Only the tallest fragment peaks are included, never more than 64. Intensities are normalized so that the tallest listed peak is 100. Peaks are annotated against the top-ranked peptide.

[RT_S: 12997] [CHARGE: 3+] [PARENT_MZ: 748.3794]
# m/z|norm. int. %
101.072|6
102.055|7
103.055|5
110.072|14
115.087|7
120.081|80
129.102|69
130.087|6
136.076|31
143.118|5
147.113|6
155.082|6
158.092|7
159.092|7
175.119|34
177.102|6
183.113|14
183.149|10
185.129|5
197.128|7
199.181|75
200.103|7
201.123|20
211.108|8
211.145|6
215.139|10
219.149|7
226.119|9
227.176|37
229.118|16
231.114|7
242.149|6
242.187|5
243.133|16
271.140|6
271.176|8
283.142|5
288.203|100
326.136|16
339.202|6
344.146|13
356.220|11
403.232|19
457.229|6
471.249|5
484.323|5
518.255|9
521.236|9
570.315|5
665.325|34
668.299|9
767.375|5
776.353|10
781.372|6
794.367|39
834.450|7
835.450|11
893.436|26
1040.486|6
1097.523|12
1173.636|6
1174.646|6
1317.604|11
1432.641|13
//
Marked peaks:
288.203,y(2)
120.081,F immonium
199.181,a(2)
794.367,y(6)
227.176,b(2)
665.325,y(5)
175.119,y(1)
136.076,Y immonium
893.436,y(7)
201.123,internal EV-28
403.232,y(3)
243.133,internal LE
326.136,internal EVD-18
229.118,internal EV
1432.641,y(12)
344.146,internal EVD
1097.523,y(9)
356.220,b(3)
1317.604,y(11)
776.353,y(6)-18
215.139,internal LE-28
518.255,y(4)
271.176,y(2)-17
211.108,internal EV-18
102.055,E immonium
158.092,y(1)-17
457.229,internal LEVD
242.187,internal LK
570.315,b(5)
Top candidate: ILEVDLKN(deam)GYGFVEFDDLR [99%]
Modifications: deamidation on N8 | Error: +0.3 ppm | Protein match: Serine/arginine-rich splicing factor 4 (SRSF4, Q08170) | Location: 28-46 | Taxon: Homo sapiens | Order taken from the database: V4-D5, L6-K7, G9-Y10, G11-F12

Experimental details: Sample from Homo sapiens. Conditions of this sample: material: fibroblast cells; treatment: interleukin 1-beta; extract: nuclear protein fraction; method: data-dependent LC-MS/MS, Q Exactive, label-free. Proteins were cut into peptides with trypsin. Fragmentation by HCD.